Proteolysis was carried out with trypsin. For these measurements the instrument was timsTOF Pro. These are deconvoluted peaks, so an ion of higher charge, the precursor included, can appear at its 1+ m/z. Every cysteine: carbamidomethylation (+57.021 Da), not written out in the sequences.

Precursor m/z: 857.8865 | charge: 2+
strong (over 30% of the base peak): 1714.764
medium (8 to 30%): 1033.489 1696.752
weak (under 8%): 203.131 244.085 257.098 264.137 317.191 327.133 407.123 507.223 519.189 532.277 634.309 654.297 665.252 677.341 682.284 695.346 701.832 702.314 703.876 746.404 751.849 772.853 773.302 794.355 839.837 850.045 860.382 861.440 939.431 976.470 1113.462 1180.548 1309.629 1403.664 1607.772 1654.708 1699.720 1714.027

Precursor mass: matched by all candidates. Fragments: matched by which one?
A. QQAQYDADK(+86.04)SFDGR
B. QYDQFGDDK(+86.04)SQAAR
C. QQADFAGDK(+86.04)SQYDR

(B)
How many b and y ions match? 0 for A, 8 for B and 0 for C.

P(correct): 90%
Peaks accounted for: {"1714.764": "parent+", "1033.489": "y9+", "1180.548": "y10+", "861.440": "y7+", "532.277": "y5+", "976.470": "y8+", "746.404": "y6+", "665.252": "b5-NH3+", "682.284": "b5+", "264.137": "a2+", "317.191": "y3+"}